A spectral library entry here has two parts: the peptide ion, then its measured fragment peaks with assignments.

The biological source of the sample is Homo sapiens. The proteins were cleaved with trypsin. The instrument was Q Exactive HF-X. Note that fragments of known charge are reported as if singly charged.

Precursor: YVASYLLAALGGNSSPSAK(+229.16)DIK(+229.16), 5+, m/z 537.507
136.076   31 [imm Y]; 157.098   4; 157.134   7 [internal LA-28]; 171.113   3 [internal VA]; 175.119   5
185.129   5 [internal LA]; 229.094   4 [internal GGN]; 230.171   15 [whole tag]; 235.145   16 [a2]; 256.166   3 [internal LAA]
263.140   9 [b2]; 277.156   4 [internal YL]; 304.130   7; 338.183   6; 376.277   17 [y1]
403.199   3 [b4-18]; 435.225   3 [internal ASYL]; 444.303   7; 489.361   15 [y2]; 572.362   9
598.264   4; 604.388   6 [y3]; 613.389   3 [internal PSAK(+229.16)]; 697.358   4 [b6]; 699.315   11
701.405   22; 728.416   10 [internal PSAK(+229.16)D]; 800.475   4; 812.400   8; 961.646   8 [y4]
1032.685   14 [y5]; 1061.651   16; 1119.717   28 [y6]; 1129.702   4; 1198.760   5 [y7-18]
1216.770   100 [y7]; 1303.802   12 [y8]; 1390.835   6 [y9]; 1618.923   8 [y12]; 2147.362   13
Assignment confidence: very strong